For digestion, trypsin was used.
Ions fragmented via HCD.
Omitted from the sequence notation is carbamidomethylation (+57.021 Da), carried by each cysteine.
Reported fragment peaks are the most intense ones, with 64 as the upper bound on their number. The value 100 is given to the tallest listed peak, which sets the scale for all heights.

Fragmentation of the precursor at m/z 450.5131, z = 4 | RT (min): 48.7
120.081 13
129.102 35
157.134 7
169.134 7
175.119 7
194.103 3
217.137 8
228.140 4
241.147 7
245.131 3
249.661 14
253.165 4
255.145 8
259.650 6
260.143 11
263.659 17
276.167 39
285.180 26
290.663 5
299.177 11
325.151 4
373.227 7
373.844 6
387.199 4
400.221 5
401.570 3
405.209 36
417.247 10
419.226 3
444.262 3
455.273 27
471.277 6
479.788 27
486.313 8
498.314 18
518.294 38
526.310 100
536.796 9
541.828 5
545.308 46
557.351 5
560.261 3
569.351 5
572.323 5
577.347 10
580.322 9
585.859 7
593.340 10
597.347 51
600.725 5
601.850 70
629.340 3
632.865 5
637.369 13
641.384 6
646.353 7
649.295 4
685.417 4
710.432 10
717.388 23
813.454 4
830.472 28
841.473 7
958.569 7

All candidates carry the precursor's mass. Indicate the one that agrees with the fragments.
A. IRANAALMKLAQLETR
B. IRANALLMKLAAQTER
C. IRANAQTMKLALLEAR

A, sequence IRANAALMKLAQLETR. Counting the matched b and y ions gives 24 for A, 7 for B and 7 for C.

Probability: 99%
Fragment ions:
* 175.12 = y1
* 194.10 = y3-H2O 2+
* 217.14 = internal LM-CO
* 228.14 = b4 2+
* 245.13 = internal LM
* 253.17 = b2-NH3
* 255.15 = b5-NH3 2+
* 259.65 = y4 2+
* 260.14 = internal MK
* 263.66 = b5 2+
* 276.17 = y2
* 290.66 = b6-NH3 2+
* 299.18 = b6 2+
* 373.23 = internal LMK
* 387.20 = y3-H2O
* 401.57 = y10 3+
* 405.21 = y3
* 444.26 = internal ALMK
* 455.27 = b4
* 471.28 = y8-NH3 2+
* 479.79 = y8 2+
* 486.31 = internal LMKL
* 498.31 = a5
* 518.29 = y4
* 526.31 = b5
* 536.80 = y9-NH3 2+
* 541.83 = b10 2+
* 545.31 = y9 2+
* 569.35 = a6
* 577.35 = b11 2+
* 580.32 = b6-NH3
* 593.34 = y10-NH3 2+
* 597.35 = b6
* 601.85 = y10 2+
* 632.87 = b12-NH3 2+
* 637.37 = y11 2+
* 646.35 = y5
* 710.43 = b7
* 717.39 = y6
* 813.45 = y7-NH3
* 830.47 = y7
* 841.47 = b8
* 958.57 = y8